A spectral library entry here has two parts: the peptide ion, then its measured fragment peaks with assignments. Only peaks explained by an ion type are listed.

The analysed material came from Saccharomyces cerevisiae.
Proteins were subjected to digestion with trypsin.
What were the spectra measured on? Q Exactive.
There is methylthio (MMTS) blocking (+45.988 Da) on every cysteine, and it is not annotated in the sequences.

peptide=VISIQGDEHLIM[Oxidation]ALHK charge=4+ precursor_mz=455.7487
185.164/100[a2] 129.102/63[y1-H2O] 147.113/57[y1] 130.086/36[y1-NH3] 695.843/31[y12-NH3²⁺] 213.159/23[b2] 728.414/16[y6] 284.171/14[y2]
640.322/13[y11²⁺] 266.160/12[y2-H2O] 551.330/7[y5-CH4SO] 282.181/7[b3-H2O] 841.494/6[y7] 439.160/5[int GDEH] 615.328/5[y5] 695.351/5[y12-H2O²⁺]
704.356/5[y12²⁺] 468.288/5[y4] 554.303/4[y9²⁺] 299.173/4[int IQG]
ID confidence: 99%

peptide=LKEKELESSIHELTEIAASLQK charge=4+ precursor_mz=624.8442
617.360/100[y6] 546.324/76[y5] 883.961/60[b15²⁺] 475.291/41[y4] 874.957/31[b15-H2O²⁺] 712.372/29[b12²⁺] 730.445/24[y7] 810.433/24[b14-H2O²⁺]
258.144/20[y2-NH3] 275.170/18[y2] 768.914/18[b13²⁺] 819.440/14[b14²⁺] 388.255/14[y3] 859.486/11[y8] 960.534/11[y9] 257.160/11[y2-H2O]
940.502/10[b16²⁺] 647.852/8[b11²⁺] 242.186/8[b2] 371.229/8[b3] 1157.636/7[b10] 242.150/7[int LQ] 215.138/7[int LT] 173.128/7[int SI-CO]
528.312/7[y5-H2O] 231.096/6[int TE] 197.128/6[int LT-H2O] 201.123/5[int SI] 267.110/5[int HE] 741.446/5[b6] 1073.617/5[y10] 628.364/5[b5]
546.629/5[b14³⁺] 243.133/5[int EL] 976.020/5[b17²⁺] 329.184/4[int SLQ] 703.370/4[b12-H2O²⁺] 212.102/4[int AAS-H2O] 343.197/4[int IAAS] 570.312/4[b10-H2O²⁺]
1294.695/4[b11] 931.495/4[b16-H2O²⁺] 400.218/4[int ASLQ] 353.218/4[b3-H2O] 670.365/4[y12²⁺] 225.122/4[int EL-H2O] 230.113/3[int AAS] 425.214/3[int SSIH]
599.349/3[y6-H2O] 610.357/3[b5-H2O]
ID confidence: 99%

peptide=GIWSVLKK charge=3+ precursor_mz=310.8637
143.117/100[a2] 86.097/51[immonium L/I] 159.091/43[immonium W] 129.102/32[y1-H2O] 574.390/15[y5] 147.112/12[y1] 84.081/12[immonium K-NH3] 242.185/10[int LK]
275.207/9[y2] 187.107/7[int SV] 171.112/7[b2] 72.081/6[immonium V] 159.112/6[int SV-CO] 388.289/4[y3] 487.360/4[y4] 130.086/4[y1-NH3]
372.227/3[y6-NH3²⁺] 380.738/3[y6²⁺]
ID confidence: 99%